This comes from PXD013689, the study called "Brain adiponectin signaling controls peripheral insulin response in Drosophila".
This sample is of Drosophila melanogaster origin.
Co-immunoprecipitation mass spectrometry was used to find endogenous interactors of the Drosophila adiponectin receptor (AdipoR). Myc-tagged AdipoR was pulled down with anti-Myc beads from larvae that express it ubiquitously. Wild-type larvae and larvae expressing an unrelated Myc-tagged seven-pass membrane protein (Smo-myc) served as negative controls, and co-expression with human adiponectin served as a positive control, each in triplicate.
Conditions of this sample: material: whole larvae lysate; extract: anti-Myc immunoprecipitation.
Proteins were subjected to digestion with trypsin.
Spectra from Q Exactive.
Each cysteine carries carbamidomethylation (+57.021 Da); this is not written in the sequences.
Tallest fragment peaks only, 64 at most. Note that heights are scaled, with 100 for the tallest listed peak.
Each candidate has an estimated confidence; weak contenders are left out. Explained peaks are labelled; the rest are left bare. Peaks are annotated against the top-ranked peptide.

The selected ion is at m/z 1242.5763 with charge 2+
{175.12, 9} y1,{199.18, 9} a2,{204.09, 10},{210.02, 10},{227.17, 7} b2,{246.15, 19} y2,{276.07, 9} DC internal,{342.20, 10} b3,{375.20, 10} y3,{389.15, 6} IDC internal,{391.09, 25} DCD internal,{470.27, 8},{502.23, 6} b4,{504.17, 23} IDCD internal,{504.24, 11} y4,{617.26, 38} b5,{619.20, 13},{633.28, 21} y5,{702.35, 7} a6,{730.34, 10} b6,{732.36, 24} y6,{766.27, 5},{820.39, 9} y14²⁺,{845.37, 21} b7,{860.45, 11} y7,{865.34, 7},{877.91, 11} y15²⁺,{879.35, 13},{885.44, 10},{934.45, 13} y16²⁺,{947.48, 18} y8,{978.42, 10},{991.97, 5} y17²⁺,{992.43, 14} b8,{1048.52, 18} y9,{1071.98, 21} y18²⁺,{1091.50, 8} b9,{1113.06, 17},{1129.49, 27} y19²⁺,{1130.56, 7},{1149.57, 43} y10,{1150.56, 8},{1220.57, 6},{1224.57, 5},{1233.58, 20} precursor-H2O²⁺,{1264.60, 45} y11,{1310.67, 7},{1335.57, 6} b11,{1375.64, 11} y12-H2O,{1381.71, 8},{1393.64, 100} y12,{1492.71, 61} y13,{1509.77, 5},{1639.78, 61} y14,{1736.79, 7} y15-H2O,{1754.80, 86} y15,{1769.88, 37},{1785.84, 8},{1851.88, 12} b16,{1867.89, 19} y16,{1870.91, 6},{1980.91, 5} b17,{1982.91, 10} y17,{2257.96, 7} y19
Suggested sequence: LIDCDIDFVEDTTSKVEEEAR
Chance of being right: 99%
Mods: only the fixed ones; Formula: C104H166N26O42S; Calculated mass: 2483.1374 Da; Mass error: +0.3 ppm; Intensity explained: 82%; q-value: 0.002; Residues the ladder does not order: none